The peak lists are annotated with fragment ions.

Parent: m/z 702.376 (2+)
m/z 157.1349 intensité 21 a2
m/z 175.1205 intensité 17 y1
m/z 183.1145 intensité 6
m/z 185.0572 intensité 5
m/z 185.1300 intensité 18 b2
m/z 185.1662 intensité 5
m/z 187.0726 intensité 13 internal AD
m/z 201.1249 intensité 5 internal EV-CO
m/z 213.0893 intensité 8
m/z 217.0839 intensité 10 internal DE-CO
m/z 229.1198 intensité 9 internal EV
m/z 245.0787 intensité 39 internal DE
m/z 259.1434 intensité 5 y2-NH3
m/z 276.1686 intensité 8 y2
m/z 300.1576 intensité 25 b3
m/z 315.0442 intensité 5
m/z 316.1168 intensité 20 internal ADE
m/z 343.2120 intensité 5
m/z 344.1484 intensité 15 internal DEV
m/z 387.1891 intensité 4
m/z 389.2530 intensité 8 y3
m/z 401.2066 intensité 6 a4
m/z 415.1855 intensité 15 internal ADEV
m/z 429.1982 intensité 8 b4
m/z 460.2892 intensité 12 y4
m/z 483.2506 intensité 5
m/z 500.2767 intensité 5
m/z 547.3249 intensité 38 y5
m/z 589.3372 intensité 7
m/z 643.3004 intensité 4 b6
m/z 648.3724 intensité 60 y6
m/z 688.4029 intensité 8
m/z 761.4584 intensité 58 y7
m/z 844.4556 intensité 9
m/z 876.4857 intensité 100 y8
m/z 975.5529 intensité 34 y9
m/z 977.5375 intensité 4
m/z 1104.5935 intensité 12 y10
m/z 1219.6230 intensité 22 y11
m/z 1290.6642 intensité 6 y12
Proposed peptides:
- IADEVDLTSALTR (99%)
Modified residues: none
Calculated mass: 1402.7304 Da
Bonds covered: 12 of 12
Neutral mass: 1402.737 Da

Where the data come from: Sample source (organism): Homo sapiens. The experiment used HCD for fragmentation.